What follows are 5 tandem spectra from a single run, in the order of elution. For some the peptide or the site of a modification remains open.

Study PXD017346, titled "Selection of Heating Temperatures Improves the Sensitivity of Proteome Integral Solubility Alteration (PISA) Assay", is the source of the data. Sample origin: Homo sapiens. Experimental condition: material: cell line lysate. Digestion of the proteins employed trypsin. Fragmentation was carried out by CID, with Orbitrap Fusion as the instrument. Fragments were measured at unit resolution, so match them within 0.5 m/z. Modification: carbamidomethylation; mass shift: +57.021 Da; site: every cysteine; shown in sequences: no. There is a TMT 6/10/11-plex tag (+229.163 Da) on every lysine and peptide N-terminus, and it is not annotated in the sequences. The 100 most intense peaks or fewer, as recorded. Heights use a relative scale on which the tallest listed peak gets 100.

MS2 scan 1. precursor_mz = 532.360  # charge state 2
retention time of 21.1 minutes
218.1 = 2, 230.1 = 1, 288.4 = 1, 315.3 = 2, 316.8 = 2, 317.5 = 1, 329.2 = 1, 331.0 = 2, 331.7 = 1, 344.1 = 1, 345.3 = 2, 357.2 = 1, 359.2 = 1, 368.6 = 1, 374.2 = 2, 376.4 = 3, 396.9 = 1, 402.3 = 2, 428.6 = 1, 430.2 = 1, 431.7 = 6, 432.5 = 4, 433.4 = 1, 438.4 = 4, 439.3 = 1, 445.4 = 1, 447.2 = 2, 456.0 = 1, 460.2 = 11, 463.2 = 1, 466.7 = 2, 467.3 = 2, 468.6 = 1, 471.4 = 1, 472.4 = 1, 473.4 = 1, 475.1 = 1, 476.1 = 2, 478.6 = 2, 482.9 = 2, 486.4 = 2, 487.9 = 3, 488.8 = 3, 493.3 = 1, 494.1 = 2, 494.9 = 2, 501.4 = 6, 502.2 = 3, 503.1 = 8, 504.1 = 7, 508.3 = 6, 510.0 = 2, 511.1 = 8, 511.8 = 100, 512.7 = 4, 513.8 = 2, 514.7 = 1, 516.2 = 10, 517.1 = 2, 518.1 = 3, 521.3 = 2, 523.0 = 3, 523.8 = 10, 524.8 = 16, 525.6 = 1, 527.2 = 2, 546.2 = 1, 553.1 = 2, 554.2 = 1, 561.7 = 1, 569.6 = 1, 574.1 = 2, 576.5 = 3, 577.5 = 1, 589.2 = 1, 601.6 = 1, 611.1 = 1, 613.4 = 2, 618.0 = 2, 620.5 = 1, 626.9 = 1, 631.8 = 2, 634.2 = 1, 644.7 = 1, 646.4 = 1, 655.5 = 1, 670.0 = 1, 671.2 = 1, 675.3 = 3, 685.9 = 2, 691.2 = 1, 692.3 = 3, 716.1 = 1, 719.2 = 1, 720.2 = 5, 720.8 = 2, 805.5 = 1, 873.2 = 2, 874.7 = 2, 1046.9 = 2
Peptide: no peptide assigned

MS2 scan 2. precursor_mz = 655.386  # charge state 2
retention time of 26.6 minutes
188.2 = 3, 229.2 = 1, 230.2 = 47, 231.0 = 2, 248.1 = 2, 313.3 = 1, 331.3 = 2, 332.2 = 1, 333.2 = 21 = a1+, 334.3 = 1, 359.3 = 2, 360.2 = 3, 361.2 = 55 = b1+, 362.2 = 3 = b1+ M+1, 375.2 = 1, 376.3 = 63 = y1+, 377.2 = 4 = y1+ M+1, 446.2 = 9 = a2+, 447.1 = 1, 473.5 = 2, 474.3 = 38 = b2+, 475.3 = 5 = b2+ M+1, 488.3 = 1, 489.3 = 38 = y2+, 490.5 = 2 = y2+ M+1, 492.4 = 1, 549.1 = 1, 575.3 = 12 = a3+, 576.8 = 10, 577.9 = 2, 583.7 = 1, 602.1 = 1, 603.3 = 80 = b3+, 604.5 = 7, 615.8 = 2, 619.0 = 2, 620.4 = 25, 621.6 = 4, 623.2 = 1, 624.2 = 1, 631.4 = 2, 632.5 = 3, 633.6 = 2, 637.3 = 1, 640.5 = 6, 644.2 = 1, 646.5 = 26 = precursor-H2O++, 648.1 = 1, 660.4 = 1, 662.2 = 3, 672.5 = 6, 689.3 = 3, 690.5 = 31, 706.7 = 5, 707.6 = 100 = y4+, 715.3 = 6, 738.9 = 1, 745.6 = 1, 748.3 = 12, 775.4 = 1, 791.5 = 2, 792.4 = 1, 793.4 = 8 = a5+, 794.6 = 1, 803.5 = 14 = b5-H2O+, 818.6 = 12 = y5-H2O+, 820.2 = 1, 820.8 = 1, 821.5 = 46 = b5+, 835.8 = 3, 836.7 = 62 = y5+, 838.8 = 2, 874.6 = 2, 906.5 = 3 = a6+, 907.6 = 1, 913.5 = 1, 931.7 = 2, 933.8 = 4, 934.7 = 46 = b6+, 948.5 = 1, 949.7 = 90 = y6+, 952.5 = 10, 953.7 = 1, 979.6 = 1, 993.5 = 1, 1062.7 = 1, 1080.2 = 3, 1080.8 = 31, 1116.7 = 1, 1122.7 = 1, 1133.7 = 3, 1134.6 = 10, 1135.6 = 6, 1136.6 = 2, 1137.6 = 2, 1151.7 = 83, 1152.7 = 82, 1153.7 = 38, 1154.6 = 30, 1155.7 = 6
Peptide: MLEAM[+15.9949]IK
Confidence: 65%
Not ruled out: other (confidence 35%)

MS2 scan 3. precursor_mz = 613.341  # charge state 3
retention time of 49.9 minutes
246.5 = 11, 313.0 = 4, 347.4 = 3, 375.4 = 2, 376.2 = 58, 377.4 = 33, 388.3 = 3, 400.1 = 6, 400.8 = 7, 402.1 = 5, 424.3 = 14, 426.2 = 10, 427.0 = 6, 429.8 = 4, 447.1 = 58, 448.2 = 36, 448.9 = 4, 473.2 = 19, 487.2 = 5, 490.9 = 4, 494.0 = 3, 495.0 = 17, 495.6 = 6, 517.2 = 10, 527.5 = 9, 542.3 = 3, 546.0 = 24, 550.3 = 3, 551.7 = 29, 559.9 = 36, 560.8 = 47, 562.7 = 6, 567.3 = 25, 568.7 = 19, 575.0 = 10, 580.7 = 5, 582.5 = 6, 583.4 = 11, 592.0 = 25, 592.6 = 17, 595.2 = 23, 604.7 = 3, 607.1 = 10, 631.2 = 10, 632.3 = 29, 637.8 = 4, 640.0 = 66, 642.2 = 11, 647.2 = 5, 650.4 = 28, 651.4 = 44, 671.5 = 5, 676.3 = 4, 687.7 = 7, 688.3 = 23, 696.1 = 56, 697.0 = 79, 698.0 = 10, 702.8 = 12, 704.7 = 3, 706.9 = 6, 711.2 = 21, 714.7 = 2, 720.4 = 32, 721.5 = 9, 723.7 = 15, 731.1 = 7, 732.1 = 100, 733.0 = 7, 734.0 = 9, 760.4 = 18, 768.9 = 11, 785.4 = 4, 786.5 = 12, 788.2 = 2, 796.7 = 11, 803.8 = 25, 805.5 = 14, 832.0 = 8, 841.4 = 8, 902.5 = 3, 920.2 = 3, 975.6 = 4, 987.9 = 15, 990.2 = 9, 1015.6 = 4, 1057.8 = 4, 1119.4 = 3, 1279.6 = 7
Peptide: unassigned

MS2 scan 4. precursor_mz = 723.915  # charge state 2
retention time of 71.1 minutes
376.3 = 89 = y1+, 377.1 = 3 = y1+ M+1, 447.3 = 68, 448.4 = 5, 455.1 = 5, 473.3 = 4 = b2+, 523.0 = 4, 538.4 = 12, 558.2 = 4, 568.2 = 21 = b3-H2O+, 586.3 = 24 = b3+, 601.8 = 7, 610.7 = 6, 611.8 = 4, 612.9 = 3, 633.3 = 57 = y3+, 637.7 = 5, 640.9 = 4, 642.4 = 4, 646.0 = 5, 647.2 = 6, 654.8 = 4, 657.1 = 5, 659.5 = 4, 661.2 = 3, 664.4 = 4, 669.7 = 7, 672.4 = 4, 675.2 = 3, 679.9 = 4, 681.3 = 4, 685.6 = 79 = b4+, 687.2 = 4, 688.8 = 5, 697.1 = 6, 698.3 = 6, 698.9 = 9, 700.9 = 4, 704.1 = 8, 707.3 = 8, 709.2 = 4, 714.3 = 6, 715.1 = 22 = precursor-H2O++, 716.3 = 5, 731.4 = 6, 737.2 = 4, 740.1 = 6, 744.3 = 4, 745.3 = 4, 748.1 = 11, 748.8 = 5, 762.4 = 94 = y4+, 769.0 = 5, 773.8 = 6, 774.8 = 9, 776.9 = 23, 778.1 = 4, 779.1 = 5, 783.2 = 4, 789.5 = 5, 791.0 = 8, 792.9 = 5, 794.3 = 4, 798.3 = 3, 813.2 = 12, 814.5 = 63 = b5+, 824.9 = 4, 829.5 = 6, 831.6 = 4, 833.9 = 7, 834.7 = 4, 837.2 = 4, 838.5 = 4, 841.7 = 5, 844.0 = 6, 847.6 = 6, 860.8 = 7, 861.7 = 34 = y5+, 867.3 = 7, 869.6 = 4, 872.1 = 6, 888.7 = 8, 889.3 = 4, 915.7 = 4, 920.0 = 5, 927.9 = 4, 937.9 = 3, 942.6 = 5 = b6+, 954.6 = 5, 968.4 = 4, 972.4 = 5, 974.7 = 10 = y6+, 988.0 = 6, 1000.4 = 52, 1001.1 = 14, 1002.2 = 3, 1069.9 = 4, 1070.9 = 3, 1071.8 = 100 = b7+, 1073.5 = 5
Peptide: NEIVEQEK
Confidence: 75%
Not ruled out: other (confidence 25%)

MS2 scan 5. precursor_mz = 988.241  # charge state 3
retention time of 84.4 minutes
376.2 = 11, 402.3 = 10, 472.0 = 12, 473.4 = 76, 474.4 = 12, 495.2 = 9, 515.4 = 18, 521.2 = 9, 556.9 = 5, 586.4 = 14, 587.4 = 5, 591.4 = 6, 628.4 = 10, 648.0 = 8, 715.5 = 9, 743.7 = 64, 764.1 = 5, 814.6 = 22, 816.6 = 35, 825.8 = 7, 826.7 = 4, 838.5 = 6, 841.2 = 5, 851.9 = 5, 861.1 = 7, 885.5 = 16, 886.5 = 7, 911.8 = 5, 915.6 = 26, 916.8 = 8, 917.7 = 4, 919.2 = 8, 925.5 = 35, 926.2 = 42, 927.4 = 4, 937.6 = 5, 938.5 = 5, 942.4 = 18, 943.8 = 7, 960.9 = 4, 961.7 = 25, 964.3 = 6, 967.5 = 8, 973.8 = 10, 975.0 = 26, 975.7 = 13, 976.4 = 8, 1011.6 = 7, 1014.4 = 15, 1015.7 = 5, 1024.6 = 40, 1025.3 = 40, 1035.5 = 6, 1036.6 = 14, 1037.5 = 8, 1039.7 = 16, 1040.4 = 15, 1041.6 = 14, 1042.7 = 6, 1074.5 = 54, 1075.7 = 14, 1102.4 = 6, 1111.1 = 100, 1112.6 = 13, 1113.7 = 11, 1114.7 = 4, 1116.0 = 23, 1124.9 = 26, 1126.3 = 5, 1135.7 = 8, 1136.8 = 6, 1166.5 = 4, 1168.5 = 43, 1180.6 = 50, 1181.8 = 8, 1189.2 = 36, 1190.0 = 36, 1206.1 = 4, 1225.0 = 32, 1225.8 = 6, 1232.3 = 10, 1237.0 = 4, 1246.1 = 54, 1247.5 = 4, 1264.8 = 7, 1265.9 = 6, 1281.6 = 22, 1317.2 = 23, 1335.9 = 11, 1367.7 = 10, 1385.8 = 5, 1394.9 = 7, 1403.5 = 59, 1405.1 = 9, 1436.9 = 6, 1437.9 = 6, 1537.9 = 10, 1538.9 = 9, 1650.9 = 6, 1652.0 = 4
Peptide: no confident match